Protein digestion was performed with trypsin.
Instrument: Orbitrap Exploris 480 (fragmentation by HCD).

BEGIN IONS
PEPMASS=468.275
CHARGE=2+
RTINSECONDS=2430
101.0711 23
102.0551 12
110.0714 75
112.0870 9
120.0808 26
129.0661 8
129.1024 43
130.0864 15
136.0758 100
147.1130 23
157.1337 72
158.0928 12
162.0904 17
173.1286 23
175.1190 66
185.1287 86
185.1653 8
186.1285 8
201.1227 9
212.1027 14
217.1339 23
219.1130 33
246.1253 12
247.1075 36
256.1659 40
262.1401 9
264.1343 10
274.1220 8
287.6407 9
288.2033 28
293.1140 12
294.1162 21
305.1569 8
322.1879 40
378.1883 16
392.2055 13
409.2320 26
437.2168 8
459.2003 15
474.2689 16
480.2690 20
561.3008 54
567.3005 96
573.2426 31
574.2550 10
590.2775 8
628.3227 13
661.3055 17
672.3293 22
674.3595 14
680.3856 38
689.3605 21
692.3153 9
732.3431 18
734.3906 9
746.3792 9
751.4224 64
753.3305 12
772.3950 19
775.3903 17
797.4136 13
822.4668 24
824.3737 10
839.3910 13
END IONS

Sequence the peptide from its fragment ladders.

Converting the precursor at m/z 468.275 (2+) to neutral mass gives 934.535 Da.

y ions read from the C-terminal end; the starting point is water plus a proton (19.018):
y1 175.1190: +156.1012 = R
y3 409.2320: +234.1130 = perhaps A + Y, or F + S, or H + P (order unknown)
y4 480.2690: +71.0370 = A
y5 567.3005: +87.0315 = S
y6 680.3856: +113.0851 = L/I
y7 751.4224: +71.0368 = A
y8 822.4668: +71.0444 = A
Gap from the last y ion to MH+: 113.08 = L/I

b-ion ladder, read starting at the N-terminus, from a single proton (1.007):
b2 185.1287: +184.1214 = perhaps A + L/I (order unknown)
b3 256.1659: +71.0372 = A

The steps fix LAALSA[gap 234.1130]R, where a mass stands for residues that they leave open. Mass does not tell L from I, so L stands for either.

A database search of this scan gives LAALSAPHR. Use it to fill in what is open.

234.1130: PH, 234.112 by calculation
Whole peptide: calculated 934.535 Da, measured 934.535.

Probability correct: 0.99
Annotation:
| m/z | ion |
|---|---|
| 110.07 | imm H |
| 112.09 | imm R-NH3 |
| 157.13 | a2 |
| 158.09 | y1-NH3 |
| 173.13 | internal LS-CO |
| 175.12 | y1 |
| 185.13 | b2 |
| 201.12 | internal LS |
| 256.17 | b3 |
| 392.21 | y3-NH3 |
| 409.23 | y3 |
| 480.27 | y4 |
| 567.30 | y5 |
| 680.39 | y6 |
| 734.39 | y7-NH3 |
| 751.42 | y7 |
| 822.47 | y8 |